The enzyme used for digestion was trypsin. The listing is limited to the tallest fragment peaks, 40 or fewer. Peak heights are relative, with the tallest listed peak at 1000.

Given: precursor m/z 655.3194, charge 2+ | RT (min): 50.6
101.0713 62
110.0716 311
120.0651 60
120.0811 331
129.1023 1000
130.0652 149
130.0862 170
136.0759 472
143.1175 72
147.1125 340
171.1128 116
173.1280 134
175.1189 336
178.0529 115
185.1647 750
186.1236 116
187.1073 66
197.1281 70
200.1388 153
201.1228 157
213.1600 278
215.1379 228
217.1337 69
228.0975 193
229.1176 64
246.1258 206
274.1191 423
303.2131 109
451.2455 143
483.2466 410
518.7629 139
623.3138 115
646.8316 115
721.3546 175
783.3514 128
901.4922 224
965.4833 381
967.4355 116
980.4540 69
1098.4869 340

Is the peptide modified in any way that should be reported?
Yes. Present: oxidation on M8.

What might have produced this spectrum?
SWAPFAAM[+15.9949]EKR
Match probability: 0.98

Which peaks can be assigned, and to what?
ion	m/z
imm. F	120.0811
y1	175.1189
a2	246.1258
b2	274.1191
y2	303.2131
y8-CH4SO++	451.2455
y8++	483.2466
y9++	518.7629
y6	721.3546
y8-CH4SO	901.4922
y8	965.4833

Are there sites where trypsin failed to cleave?
1, located after K10.

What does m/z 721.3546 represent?
m/z 721.3546 = y6; the last 6 residues (AAMEKR), charge 1+.